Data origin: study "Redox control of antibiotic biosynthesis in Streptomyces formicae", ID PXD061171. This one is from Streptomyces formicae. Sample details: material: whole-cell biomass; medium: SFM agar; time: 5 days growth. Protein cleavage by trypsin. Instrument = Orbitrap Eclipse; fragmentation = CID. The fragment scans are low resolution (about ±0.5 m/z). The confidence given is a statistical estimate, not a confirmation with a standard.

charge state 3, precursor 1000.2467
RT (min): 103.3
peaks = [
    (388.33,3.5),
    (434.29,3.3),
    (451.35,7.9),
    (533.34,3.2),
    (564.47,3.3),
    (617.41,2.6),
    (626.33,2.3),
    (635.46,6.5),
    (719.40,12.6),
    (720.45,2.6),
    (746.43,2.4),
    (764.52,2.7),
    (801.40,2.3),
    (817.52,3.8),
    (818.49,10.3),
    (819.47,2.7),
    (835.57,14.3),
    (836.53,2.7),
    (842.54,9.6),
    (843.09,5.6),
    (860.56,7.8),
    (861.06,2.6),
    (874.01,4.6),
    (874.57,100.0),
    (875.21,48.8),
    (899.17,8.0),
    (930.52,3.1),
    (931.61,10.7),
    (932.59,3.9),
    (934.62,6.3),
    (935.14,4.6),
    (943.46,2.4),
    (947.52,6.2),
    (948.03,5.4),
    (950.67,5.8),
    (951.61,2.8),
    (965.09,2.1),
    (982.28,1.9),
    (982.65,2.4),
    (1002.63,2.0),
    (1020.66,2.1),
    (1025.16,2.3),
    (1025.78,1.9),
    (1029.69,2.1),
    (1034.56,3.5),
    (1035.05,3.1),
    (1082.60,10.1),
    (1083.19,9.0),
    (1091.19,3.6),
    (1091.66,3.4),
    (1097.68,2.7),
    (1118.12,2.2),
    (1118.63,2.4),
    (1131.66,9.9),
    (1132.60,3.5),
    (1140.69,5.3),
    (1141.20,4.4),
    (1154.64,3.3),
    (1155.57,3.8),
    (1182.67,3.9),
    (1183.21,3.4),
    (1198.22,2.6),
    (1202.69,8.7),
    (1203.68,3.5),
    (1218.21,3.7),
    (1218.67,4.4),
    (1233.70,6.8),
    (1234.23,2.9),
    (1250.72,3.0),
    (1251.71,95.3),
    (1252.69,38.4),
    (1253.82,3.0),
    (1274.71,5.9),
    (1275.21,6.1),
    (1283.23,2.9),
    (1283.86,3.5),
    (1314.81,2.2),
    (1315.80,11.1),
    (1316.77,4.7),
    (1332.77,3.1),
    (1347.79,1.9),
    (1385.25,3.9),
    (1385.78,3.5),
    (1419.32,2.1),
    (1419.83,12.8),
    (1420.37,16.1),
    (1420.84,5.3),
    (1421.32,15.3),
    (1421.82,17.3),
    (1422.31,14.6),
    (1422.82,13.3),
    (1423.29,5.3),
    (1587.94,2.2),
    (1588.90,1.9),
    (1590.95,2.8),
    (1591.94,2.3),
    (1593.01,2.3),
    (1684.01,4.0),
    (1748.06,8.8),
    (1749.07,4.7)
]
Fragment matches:
- y1 +K(tmtpro), 451.35
- y2 +L, 564.47
- y3 +A, 635.46
- y4 +E, 764.52
- y5 +A, 835.57
- y6 +D, 950.67
- y7 +F, 1097.68
- y8 +G, 1154.64
- y9 +P, 1251.71
- y9^2+, 626.33
- y10 +K(tmtpro), 1684.01
- y10^2+, 842.54
- y11^2+ +L, 899.17
- y12^2+ +A, 934.62
- y15^2+ +IAE, 1091.19
- y16^2+ +V, 1140.69
- y17^2+ +D, 1198.22
- y19^2+ +VA, 1283.23
- b2 +(tmtpro)-EV, 533.34
- b4 +AD, 719.40
- b5 +V, 818.49
- b6 +I, 931.61
- b7 +A, 1002.63
- b8 +E, 1131.66
- b9 +A, 1202.69
- b10 +L, 1315.80
- b11 +K(tmtpro), 1748.06
- b11^2+, 874.57
- b14^2+ +PGF, 1025.16
- b15^2+ +D, 1082.60
- b16^2+ +A, 1118.12
- b17^2+ +E, 1182.67
- b18^2+ +A, 1218.21
- y5-H2O, 817.52
- b4 M+1, 720.45
- b5 M+1, 819.47
- y5 M+1, 836.53
- b8 M+1, 1132.60
- b9 M+1, 1203.68
- y9 M+1, 1252.69
- b10 M+1, 1316.77
- b11 M+1, 1749.07
Peptide: (tmtpro)-EVADVIAEALK(tmtpro)PGFDAEALK(tmtpro) [confident]
Modified residues: a TMTpro tag on the N-terminus, a TMTpro tag on K11 and a TMTpro tag on K20; Formula: C118[13C]21H227N25[15N]6O40; Monoisotopic mass: 2997.7208 Da; Intensity explained: 58%; Bond coverage: 19 of 19; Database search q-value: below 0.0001; Measured neutral mass: 2997.718 Da